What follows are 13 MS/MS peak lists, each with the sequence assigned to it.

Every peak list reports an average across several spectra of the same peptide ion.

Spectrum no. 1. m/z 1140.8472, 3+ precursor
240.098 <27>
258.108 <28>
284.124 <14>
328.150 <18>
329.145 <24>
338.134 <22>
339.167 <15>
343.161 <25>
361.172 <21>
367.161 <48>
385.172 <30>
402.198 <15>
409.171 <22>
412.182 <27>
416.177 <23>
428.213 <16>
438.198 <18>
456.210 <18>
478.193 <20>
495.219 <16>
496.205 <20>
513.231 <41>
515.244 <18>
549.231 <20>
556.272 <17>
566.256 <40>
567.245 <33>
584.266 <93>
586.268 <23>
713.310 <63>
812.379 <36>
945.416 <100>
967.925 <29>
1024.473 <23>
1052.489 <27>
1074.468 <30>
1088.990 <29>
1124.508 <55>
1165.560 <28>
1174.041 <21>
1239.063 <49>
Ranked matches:
- TPEGQAPEEIIMDQHEEIEAVEPEASAEQVD - 90%
Modified residues: none; From protein: Protein GrpE (grpE, P09372); Order taken from the database: T1-E3, P7-I10, I11-E17, P23-E28, Q29-D31
Fragment assignments: 361.172 (y3) | 945.416 (y9) | 1074.468 (y10) | 328.150 (b3) | 385.172 (b4) | 513.231 (b5) | 584.266 (b6) | 1052.489 (b10) | 967.925 (b17 2+) | 1024.473 (b18 2+) | 1088.990 (b19 2+) | 1124.508 (b20 2+) | 1174.041 (b21 2+) | 343.161 (y3-H2O) | 367.161 (b4-H2O) | 495.219 (b5-H2O) | 496.205 (b5-NH3) | 566.256 (b6-H2O) | 567.245 (b6-NH3) | 556.272 (a6) | 240.098 (internal EQ-H2O) | 258.108 (internal EQ) | 284.124 (internal PEG) | 329.145 (internal AEQ) | 412.182 (internal PEGQ) | 416.177 (internal SAEQ) | 428.213 (internal AEQV) | 456.210 (internal PEASA)

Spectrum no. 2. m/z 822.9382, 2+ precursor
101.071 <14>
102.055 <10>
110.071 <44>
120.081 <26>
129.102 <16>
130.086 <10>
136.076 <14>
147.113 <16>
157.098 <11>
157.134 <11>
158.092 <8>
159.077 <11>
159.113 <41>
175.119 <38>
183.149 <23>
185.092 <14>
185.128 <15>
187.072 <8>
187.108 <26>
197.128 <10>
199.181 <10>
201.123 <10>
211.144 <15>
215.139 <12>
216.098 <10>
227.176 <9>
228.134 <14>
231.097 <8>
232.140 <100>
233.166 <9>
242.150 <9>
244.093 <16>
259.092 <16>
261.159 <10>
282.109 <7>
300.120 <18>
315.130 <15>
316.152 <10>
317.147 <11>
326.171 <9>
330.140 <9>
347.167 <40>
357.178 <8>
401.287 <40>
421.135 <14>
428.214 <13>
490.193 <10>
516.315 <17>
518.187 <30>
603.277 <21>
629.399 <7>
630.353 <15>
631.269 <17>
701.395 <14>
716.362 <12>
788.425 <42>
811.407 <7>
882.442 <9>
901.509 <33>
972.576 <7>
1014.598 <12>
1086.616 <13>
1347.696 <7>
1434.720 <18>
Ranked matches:
- SVEELN[Deamidated]TELLN[Deamidated]LLR - 99%
Modified residues: deamidation on N6 and deamidation on N11; From protein: Large ribosomal subunit protein uL29 (rpmC, P0A7M6); Order taken from the database: S1-V2, E4-N6, T7-L9
Fragment assignments: 175.119 (y1) | 401.287 (y3) | 516.315 (y4) | 629.399 (y5) | 972.576 (y8) | 187.108 (b2) | 316.152 (b3) | 158.092 (y1-NH3) | 159.113 (a2) | 102.055 (immonium E)

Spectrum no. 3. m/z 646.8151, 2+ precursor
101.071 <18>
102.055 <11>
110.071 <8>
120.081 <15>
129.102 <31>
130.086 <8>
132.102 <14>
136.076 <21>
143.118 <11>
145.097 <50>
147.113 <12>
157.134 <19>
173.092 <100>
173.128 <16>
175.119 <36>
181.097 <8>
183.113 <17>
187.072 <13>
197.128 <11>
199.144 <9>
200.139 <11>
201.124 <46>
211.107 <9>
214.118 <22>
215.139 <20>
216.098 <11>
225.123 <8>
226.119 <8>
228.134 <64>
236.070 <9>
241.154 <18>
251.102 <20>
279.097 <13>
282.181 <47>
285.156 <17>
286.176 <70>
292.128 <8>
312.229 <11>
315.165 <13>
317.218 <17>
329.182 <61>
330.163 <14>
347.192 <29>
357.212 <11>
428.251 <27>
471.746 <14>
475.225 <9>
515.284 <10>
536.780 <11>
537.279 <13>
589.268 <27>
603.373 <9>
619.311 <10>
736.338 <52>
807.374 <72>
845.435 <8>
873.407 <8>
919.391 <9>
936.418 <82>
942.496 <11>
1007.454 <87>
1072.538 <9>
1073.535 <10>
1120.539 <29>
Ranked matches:
- TALAEAFNNGER - 99%
Modified residues: none; From protein: Probable pyruvate-flavodoxin oxidoreductase (ydbK, P52647); Order taken from the database: T1-A2, N9-E11
Fragment assignments: 175.119 (y1) | 475.225 (y4) | 589.268 (y5) | 736.338 (y6) | 807.374 (y7) | 936.418 (y8) | 1007.454 (y9) | 1120.539 (y10) | 173.092 (b2) | 286.176 (b3) | 357.212 (b4) | 919.391 (y8-NH3) | 145.097 (a2) | 187.072 (internal GE) | 102.055 (immonium E) | 120.081 (immonium F)

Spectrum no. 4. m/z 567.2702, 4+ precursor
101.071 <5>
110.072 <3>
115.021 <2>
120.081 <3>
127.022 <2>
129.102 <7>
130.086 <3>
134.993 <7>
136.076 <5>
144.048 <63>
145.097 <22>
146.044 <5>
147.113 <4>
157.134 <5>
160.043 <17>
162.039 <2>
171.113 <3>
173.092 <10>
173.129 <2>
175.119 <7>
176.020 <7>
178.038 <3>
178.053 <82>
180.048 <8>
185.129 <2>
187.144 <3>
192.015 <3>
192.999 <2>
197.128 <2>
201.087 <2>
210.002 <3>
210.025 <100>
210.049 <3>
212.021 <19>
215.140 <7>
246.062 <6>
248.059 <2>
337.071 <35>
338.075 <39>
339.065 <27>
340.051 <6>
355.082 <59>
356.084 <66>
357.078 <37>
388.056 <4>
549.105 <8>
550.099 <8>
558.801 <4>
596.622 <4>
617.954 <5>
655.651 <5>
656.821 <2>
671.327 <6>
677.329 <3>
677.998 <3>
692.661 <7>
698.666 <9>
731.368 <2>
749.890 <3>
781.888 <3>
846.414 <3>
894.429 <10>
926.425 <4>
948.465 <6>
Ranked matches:
- TAEIC[Carbamidomethyl]EHLKRDGM[Oxidation]EEYIR - 90%
Modified residues: carbamidomethylation on C5 and oxidation on M13; Order taken from the database: T1-A2, H7-L8, K9-D11, G12-I17
Fragment assignments: 175.119 (y1) | 656.821 (y10 2+) | 781.888 (y12 2+) | 846.414 (y13 2+) | 926.425 (y14 2+) | 617.954 (y14 3+) | 655.651 (y15 3+) | 698.666 (y16 3+) | 173.092 (b2) | 677.329 (b11 2+) | 749.890 (y12-CH4SO 2+) | 894.429 (y14-CH4SO 2+) | 145.097 (a2) | 110.072 (immonium H) | 136.076 (immonium Y)

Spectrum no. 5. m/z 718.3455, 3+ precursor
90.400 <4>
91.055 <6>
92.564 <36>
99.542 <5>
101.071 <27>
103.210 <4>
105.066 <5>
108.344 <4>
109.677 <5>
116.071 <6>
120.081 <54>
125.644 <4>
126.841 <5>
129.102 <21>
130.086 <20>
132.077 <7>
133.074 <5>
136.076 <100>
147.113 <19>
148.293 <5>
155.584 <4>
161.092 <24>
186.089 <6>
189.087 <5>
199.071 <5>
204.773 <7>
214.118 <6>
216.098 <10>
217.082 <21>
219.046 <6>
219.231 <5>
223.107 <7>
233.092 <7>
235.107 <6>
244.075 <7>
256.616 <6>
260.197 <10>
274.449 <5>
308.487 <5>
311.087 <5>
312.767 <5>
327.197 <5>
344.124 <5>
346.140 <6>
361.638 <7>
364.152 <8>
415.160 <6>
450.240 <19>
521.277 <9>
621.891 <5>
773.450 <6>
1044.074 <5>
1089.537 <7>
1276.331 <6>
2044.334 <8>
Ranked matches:
- TSYSEFLSQLANQYASCLK - 90%
Modified residues: none; From protein: High-affinity zinc uptake system protein ZnuA (znuA, P39172); Order taken from the database: T1-S2, Y3-Y14, S16-C17
Fragment assignments: 147.113 (y1) | 260.197 (y2) | 450.240 (y4) | 521.277 (y5) | 189.087 (b2) | 129.102 (y1-H2O) | 130.086 (y1-NH3) | 161.092 (a2) | 186.089 (internal AN) | 199.071 (internal SE-H2O) | 216.098 (internal SQ) | 217.082 (internal SE) | 235.107 (internal YA) | 346.140 (internal SEF-H2O) | 364.152 (internal SEF) | 101.071 (immonium Q) | 120.081 (immonium F) | 136.076 (immonium Y)

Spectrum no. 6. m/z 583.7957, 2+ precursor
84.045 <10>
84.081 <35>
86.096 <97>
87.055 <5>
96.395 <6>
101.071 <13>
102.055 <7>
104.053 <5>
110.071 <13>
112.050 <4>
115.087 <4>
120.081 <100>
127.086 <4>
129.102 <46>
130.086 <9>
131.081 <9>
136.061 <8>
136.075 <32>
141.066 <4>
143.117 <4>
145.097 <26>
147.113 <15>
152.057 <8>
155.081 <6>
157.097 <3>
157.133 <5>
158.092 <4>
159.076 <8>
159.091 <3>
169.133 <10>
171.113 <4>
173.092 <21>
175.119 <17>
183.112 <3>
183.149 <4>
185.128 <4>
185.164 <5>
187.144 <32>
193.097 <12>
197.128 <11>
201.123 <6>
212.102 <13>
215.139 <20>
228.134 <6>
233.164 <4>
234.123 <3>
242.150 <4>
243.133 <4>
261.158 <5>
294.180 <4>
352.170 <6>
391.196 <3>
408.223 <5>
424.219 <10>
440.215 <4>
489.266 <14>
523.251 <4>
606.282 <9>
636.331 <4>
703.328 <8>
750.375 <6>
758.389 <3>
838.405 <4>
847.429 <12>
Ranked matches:
- TAFPNLDNFK - 99%
Modified residues: none; Order taken from the database: T1-A2
Fragment assignments: 147.113 (y1) | 294.180 (y2) | 408.223 (y3) | 523.251 (y4) | 636.331 (y5) | 750.375 (y6) | 847.429 (y7) | 424.219 (y7 2+) | 173.092 (b2) | 129.102 (y1-H2O) | 130.086 (y1-NH3) | 391.196 (y3-NH3) | 155.081 (b2-H2O) | 145.097 (a2) | 212.102 (internal PN) | 228.134 (internal NL) | 440.215 (internal PNLD) | 84.081 (immonium K-NH3) | 86.096 (immonium L/I) | 87.055 (immonium N) | 120.081 (immonium F)

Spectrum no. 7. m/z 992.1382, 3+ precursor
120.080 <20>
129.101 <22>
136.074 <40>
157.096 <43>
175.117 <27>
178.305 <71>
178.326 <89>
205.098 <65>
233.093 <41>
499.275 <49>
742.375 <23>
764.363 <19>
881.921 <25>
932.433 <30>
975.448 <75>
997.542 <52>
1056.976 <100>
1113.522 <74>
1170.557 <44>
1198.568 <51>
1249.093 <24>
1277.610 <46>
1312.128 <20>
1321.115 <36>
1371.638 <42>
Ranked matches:
- TMTSGTGLLYSTFSHYDDVRPGEVGQR - 90%
Modified residues: none; From protein: Large ribosomal subunit assembly factor BipA (bipA, P0DTT0); Order taken from the database: T1-M2, G7-L8, S11-S14, H15-D18, V19-R20, P21-Q26
Fragment assignments: 175.117 (y1) | 742.375 (y7) | 997.542 (y9) | 499.275 (y9 2+) | 764.363 (y13 2+) | 975.448 (y17 2+) | 1056.976 (y18 2+) | 1113.522 (y19 2+) | 1198.568 (y21 2+) | 1249.093 (y22 2+) | 1277.610 (y23 2+) | 1321.115 (y24 2+) | 1371.638 (y25 2+) | 233.093 (b2) | 1312.128 (y24-H2O 2+) | 205.098 (a2) | 129.101 (internal VG-CO) | 157.096 (internal VG) | 120.080 (immonium F) | 136.074 (immonium Y)

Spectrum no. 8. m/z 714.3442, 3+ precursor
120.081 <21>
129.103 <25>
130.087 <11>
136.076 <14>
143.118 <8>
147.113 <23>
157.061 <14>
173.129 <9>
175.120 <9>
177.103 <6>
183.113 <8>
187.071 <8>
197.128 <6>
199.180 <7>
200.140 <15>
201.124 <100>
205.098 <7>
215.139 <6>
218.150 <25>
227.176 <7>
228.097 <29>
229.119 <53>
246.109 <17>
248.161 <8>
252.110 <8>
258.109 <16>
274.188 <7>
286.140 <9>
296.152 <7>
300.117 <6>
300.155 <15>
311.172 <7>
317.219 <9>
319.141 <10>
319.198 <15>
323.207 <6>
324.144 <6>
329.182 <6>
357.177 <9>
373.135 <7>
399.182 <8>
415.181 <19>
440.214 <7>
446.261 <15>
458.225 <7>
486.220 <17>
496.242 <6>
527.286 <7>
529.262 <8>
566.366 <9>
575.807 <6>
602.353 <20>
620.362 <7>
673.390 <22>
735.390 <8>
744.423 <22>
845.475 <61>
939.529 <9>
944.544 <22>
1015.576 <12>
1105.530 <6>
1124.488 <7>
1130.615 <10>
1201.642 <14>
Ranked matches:
- SSAVGFNIQLNDC[Carbamidomethyl]DTTVATK - 90%
Modified residues: carbamidomethylation on C13; Order taken from the database: S1-A3, V4-L10, N11-C13, T15-V17
Fragment assignments: 147.113 (y1) | 248.161 (y2) | 319.198 (y3) | 620.362 (y6) | 735.390 (y7) | 1124.488 (y10) | 246.109 (b3) | 129.103 (y1-H2O) | 130.087 (y1-NH3) | 201.124 (y4-NH3 2+) | 602.353 (y6-H2O) | 157.061 (b2-H2O) | 228.097 (b3-H2O) | 319.141 (internal GFN) | 120.081 (immonium F)

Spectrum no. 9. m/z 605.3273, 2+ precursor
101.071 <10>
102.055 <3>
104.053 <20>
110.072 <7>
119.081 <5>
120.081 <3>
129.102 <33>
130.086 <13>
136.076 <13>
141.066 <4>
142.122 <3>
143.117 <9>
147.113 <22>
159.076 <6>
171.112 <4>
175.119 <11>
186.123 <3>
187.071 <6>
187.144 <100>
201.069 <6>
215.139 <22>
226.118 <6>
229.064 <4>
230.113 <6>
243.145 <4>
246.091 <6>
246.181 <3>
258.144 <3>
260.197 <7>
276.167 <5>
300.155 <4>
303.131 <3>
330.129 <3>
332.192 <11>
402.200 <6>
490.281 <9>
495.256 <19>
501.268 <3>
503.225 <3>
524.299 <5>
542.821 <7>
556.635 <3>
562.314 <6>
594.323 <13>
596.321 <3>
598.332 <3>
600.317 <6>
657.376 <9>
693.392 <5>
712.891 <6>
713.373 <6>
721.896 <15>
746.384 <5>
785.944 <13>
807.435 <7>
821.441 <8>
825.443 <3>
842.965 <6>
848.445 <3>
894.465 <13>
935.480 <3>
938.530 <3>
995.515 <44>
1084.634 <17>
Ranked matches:
- TITSNVVYGQK - 99%
Modified residues: none; From protein: PFL-like enzyme TdcE (tdcE, P42632); Order taken from the database: T1-I2
Fragment assignments: 147.113 (y1) | 332.192 (y3) | 495.256 (y4) | 594.323 (y5) | 693.392 (y6) | 807.435 (y7) | 894.465 (y8) | 995.515 (y9) | 215.139 (b2) | 935.480 (b9) | 129.102 (y1-H2O) | 130.086 (y1-NH3) | 258.144 (y2-NH3) | 187.144 (a2) | 596.321 (parent-H2O 2+) | 303.131 (internal TSN) | 402.200 (internal TSNV) | 101.071 (immonium Q) | 136.076 (immonium Y)

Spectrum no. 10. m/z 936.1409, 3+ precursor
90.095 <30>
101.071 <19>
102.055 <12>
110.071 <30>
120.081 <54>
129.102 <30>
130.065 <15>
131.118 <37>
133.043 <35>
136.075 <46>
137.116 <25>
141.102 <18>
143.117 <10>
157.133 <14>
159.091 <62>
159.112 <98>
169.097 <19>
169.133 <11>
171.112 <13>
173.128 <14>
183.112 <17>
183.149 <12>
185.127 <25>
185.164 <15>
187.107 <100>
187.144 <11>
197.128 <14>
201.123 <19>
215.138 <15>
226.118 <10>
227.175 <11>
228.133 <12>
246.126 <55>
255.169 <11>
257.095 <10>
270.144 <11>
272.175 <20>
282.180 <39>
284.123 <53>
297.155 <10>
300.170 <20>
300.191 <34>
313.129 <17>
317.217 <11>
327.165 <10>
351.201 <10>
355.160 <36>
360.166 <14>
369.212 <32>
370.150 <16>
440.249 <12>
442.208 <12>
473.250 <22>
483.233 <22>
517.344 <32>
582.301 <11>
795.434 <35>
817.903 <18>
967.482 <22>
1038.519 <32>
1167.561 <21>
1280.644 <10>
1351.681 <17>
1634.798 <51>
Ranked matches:
- SVLC[Carbamidomethyl]IGGSWLVPADALEAGDYDRITK - 90%
Modified residues: carbamidomethylation on C4; From protein: KHG/KDPG aldolase (eda, P0A955); Order taken from the database: S1-V2, C4-V11, P12-D14, G19-D20, Y21-D22, R23-K26
Fragment assignments: 517.344 (y4) | 795.434 (y6) | 967.482 (y8) | 1038.519 (y9) | 1167.561 (y10) | 1280.644 (y11) | 1351.681 (y12) | 1634.798 (y15) | 817.903 (y15 2+) | 187.107 (b2) | 300.191 (b3) | 129.102 (y1-H2O) | 169.097 (b2-H2O) | 282.180 (b3-H2O) | 442.208 (b4-H2O) | 159.112 (a2) | 143.117 (internal IG-CO) | 157.133 (internal AL-CO) | 169.133 (internal VP-CO) | 171.112 (internal IG) | 185.127 (internal AL) | 187.144 (internal IT-CO) | 197.128 (internal VP) | 215.138 (internal IT) | 228.133 (internal IGG) | 272.175 (internal WL-CO) | 284.123 (internal PAD) | 300.170 (internal WL) | 355.160 (internal PADA) | 102.055 (immonium E) | 133.043 (immonium C(cam)) | 136.075 (immonium Y) | 159.091 (immonium W)

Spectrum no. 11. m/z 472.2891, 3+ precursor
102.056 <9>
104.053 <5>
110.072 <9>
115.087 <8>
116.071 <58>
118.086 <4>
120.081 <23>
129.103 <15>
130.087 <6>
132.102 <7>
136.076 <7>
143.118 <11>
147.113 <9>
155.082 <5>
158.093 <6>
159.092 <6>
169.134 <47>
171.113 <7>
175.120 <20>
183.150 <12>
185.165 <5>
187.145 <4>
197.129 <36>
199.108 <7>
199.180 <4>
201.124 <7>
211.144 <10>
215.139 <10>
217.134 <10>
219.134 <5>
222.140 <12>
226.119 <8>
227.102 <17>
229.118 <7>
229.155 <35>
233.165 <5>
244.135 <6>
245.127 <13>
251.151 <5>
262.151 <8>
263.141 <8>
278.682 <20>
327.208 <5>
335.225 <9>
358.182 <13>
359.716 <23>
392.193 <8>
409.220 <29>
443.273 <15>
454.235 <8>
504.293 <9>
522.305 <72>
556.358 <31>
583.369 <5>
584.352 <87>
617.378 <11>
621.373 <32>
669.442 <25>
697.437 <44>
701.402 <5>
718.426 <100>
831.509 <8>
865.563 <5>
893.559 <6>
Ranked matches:
- SRNLILPVIFSR - 99%
Modified residues: none; Order taken from the database: R2-N3
Fragment assignments: 175.120 (y1) | 262.151 (y2) | 409.220 (y3) | 522.305 (y4) | 621.373 (y5) | 718.426 (y6) | 359.716 (y6 2+) | 831.509 (y7) | 443.273 (y11 3+) | 358.182 (b3) | 584.352 (b5) | 697.437 (b6) | 893.559 (b8) | 158.093 (y1-NH3) | 245.127 (y2-NH3) | 392.193 (y3-NH3) | 504.293 (y4-H2O) | 701.402 (y6-NH3) | 556.358 (a5) | 669.442 (a6) | 865.563 (a8) | 169.134 (internal PV-CO) | 183.150 (internal LP-CO) | 197.129 (internal PV) | 211.144 (internal LP) | 120.081 (immonium F)

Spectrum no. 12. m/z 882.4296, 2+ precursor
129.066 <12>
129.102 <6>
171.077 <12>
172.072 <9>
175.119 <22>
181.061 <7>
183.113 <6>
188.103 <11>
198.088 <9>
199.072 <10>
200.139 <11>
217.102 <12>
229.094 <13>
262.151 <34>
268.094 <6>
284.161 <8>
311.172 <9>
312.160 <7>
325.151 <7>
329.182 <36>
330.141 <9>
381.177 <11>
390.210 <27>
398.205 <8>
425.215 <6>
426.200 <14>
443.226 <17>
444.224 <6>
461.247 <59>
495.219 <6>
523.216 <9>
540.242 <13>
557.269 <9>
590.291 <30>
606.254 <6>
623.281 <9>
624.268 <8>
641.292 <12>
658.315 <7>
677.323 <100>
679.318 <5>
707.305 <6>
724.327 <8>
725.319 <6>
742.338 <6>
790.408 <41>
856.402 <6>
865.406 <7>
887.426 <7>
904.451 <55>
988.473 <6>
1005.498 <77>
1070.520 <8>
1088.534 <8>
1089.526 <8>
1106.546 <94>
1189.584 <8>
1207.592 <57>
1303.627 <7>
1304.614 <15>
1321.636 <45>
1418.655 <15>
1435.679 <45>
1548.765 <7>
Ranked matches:
- TNLNNTTTNLSEAQSR - 99%
Modified residues: none; From protein: Flagellin (fliC, P04949); Order taken from the database: T1-N2
Fragment assignments: 175.119 (y1) | 262.151 (y2) | 390.210 (y3) | 461.247 (y4) | 590.291 (y5) | 677.323 (y6) | 790.408 (y7) | 904.451 (y8) | 1005.498 (y9) | 1106.546 (y10) | 1207.592 (y11) | 1321.636 (y12) | 1435.679 (y13) | 1548.765 (y14) | 329.182 (b3) | 443.226 (b4) | 557.269 (b5) | 658.315 (b6) | 1303.627 (b12) | 444.224 (y4-NH3) | 887.426 (y8-NH3) | 988.473 (y9-NH3) | 1088.534 (y10-H2O) | 1089.526 (y10-NH3) | 1189.584 (y11-H2O) | 1304.614 (y12-NH3) | 1418.655 (y13-NH3) | 198.088 (b2-H2O) | 199.072 (b2-NH3) | 311.172 (b3-H2O) | 425.215 (b4-H2O) | 426.200 (b4-NH3) | 540.242 (b5-NH3) | 641.292 (b6-NH3) | 742.338 (b7-NH3) | 1070.520 (b10-NH3) | 188.103 (a2) | 229.094 (internal NN) | 330.141 (internal NNT)

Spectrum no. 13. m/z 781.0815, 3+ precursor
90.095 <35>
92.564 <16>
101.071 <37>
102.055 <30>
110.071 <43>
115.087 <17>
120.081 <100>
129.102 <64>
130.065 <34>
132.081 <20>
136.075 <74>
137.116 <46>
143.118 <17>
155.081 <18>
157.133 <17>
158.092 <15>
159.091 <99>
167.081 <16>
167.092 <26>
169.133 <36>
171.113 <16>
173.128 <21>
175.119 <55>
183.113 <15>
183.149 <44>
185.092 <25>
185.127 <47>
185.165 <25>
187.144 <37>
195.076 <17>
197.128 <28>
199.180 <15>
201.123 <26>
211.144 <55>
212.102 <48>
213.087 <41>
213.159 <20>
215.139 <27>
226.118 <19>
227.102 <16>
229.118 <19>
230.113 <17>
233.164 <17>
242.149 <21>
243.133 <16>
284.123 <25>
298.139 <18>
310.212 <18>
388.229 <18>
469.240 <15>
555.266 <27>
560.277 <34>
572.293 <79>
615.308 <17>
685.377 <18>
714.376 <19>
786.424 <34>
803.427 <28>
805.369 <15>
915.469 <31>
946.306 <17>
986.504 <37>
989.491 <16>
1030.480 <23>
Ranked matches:
- TLKEANLLQTGWAETLPNWR - 90%
Modified residues: none; From protein: Protein YnjB (ynjB, P76223); Order taken from the database: T1-L2, K3-T10, G11-W12, P17-W19
Fragment assignments: 175.119 (y1) | 572.293 (y4) | 685.377 (y5) | 786.424 (y6) | 915.469 (y7) | 986.504 (y8) | 615.308 (y10 2+) | 215.139 (b2) | 158.092 (y1-NH3) | 555.266 (y4-NH3) | 197.128 (b2-H2O) | 187.144 (a2) | 101.071 (immonium Q) | 102.055 (immonium E) | 159.091 (immonium W)

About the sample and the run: Species: Escherichia coli. Fragmented using HCD.